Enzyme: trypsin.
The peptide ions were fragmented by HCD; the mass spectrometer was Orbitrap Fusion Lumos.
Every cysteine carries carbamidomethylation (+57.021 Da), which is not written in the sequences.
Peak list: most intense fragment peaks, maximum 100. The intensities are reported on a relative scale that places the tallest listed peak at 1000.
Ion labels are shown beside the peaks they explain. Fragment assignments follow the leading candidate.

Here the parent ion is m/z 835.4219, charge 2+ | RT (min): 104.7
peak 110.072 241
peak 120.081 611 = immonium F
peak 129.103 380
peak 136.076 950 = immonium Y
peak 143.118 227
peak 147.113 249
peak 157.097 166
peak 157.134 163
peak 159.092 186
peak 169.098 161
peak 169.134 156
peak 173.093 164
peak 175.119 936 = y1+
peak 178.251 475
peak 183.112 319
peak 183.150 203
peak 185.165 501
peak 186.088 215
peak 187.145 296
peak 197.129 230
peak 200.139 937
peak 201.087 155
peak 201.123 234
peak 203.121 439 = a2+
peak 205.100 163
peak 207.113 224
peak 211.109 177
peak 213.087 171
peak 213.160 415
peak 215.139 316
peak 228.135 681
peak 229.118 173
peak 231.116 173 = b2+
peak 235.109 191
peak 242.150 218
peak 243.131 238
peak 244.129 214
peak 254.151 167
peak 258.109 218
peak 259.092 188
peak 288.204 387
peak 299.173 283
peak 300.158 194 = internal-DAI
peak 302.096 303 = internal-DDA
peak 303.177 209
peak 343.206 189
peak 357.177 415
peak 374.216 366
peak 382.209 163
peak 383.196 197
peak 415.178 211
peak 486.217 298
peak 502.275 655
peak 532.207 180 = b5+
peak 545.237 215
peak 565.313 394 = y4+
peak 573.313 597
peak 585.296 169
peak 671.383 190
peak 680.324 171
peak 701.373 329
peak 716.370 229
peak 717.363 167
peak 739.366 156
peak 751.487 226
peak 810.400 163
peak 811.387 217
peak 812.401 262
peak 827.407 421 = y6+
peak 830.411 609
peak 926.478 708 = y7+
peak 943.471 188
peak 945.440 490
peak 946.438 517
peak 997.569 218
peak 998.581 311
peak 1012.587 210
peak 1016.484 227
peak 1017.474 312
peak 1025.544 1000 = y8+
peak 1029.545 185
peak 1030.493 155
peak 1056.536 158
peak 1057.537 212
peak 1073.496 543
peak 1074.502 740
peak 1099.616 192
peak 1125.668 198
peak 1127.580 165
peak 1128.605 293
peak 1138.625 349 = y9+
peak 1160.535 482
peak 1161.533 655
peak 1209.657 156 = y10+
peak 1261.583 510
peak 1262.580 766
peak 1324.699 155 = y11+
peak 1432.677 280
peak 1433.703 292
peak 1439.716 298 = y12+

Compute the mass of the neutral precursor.
1668.829 Da; that is (m/z − 1.00728) times 2.

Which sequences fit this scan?
MVDDAIVVFDNIYR
P(correct): 0.90
Next best: none found
Apparently also in the isolation window: NLEEVTAAIQGITSGADEQAGAAQR (3+, m/z 834.08): 228.135 [b2+], 303.177 [y2+], 357.177 [b3+], 374.216 [y3+], 486.217 [b4+], 502.275 [y5+], 573.313 [y6+], 701.373 [y7+], 830.411 [y8+], 945.440 [y9+], 1073.496 [y11+], 1160.535 [y12+], 1261.583 [y13+]